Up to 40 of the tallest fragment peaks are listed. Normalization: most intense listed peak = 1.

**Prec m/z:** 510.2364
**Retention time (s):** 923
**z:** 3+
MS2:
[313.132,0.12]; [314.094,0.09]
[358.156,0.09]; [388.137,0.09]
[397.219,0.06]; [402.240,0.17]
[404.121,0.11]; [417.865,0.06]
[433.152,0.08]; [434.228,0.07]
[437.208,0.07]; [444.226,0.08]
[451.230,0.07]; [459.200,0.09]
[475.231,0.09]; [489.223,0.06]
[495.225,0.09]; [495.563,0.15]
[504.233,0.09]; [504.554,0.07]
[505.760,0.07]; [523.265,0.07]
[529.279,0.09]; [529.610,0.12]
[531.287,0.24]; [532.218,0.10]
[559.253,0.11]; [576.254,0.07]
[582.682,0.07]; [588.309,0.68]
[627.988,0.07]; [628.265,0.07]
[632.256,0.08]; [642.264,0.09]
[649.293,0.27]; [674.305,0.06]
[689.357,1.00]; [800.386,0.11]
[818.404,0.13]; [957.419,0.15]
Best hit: [Carbamidomethyl]-YHTINGHNC[Carbamidomethyl]EVK, outside chance
Observed mass: 1527.687 Da
Annotated peaks: b2 358.156; b3 459.200; b8-NH3^2+ 489.223; p-H2O^3+ 504.233; p-NH3^3+ 504.554; b10^2+ 642.264; y5 649.293; y8 957.419

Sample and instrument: In terms of species, the sample is from Homo sapiens. The sample: strain: FreeStyle 293-F; material: cells; treatment: glucagon (1-29); dose: 1 µM; time: 10 min. Proteolytic enzyme: trypsin.